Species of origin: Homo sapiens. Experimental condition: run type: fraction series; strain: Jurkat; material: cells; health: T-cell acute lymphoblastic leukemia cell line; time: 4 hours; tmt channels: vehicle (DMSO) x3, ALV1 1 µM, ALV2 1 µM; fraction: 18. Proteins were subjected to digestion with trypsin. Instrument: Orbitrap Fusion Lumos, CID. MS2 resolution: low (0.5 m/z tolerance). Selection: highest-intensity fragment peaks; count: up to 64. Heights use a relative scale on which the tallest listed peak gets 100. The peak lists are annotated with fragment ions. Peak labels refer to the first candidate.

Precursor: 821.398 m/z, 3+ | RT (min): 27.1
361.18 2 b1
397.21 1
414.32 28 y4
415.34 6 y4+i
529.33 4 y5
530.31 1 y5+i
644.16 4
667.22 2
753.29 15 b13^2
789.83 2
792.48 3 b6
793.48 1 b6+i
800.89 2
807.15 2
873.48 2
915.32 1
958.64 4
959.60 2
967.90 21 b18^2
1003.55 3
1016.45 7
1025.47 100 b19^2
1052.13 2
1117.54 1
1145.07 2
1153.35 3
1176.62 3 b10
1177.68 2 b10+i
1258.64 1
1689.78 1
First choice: (tmt)-MATTGTPTADRGDAAATDDPAAR
Match confidence: 0.90
Elemental formula: C96[13C]4H165N30[15N]O39S | Monoisotopic mass: 2461.1706 Da | Share of listed intensity explained: 82% | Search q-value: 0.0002 | Protein's organism: Homo sapiens | Precursor neutral mass: 2461.172 Da